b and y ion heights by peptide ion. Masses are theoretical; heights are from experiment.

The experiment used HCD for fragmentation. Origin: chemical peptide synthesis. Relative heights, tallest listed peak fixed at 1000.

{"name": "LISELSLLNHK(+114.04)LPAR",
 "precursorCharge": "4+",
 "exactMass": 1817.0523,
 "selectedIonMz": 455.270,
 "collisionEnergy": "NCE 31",
 "masses": [175.119, 227.175, 246.156, 314.207, 343.209, 392.572, 418.248, 443.250, 456.293, 475.270, 531.302, 531.812, 588.354, 631.870, 643.366, 681.891, 688.412, 698.431, 752.933, 796.449, 835.490, 949.533, 1062.617],
 "heights": [180, 360, 50, 90, 870, 40, 410, 200, 410, 420, 70, 880, 630, 940, 90, 40, 1000, 330, 170, 290, 190, 190, 60],
 "ann": ["y(1)", "b(2)", "y(2)", "b(3)", "y(3)", "y(9)+++", "y(6)++", "b(4)", "y(4)", "y(7)++", "y(13)+++", "y(8)++", "y(9)++", "y(10)++", "b(6)", "b(11)++", "y(11)++", "y(5)", "y(12)++", "y(13)++", "y(6)", "y(7)", "y(8)"]}

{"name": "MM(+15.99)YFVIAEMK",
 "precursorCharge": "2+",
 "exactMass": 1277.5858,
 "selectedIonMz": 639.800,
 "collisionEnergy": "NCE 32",
 "masses": [147.113, 278.153, 279.083, 407.196, 442.146, 478.233, 589.215, 591.317, 688.283, 690.385, 837.454, 1000.517, 1147.553],
 "heights": [160, 400, 870, 150, 260, 450, 90, 410, 60, 470, 550, 1000, 110],
 "ann": ["y(1)", "y(2)", "b(2)", "y(3)", "b(3)", "y(4)", "b(4)", "y(5)", "b(5)", "y(6)", "y(7)", "y(8)", "y(9)"]}

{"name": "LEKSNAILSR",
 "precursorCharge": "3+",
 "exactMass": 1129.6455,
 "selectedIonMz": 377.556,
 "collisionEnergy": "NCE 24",
 "masses": [175.119, 188.121, 243.134, 244.663, 262.151, 322.174, 375.235, 444.767, 488.319, 509.288, 559.356, 572.304, 643.341, 673.399, 756.425, 760.431],
 "heights": [90, 40, 40, 20, 180, 30, 1000, 120, 200, 140, 50, 30, 320, 20, 30, 120],
 "ann": ["y(1)", "y(3)++", "b(2)", "y(4)++", "y(2)", "b(6)++", "y(3)", "y(8)++", "y(4)", "y(9)++", "y(5)", "b(5)", "b(6)", "y(6)", "b(7)", "y(7)"]}

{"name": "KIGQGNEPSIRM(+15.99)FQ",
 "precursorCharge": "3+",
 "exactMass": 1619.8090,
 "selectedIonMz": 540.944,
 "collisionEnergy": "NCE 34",
 "masses": [147.076, 242.186, 294.145, 299.208, 355.686, 364.190, 427.266, 447.729, 484.288, 590.825, 597.281, 598.331, 664.343, 710.365, 727.373, 737.877, 797.397, 894.450, 911.458],
 "heights": [1000, 110, 60, 40, 40, 60, 40, 310, 70, 70, 170, 230, 90, 210, 300, 90, 220, 310, 20],
 "ann": ["y(1)", "b(2)", "y(2)", "b(3)", "y(5)++", "b(7)++", "b(4)", "y(7)++", "b(5)", "b(11)++", "y(4)", "b(6)", "b(12)++", "y(5)", "b(7)", "b(13)++", "y(6)", "y(7)", "b(9)"]}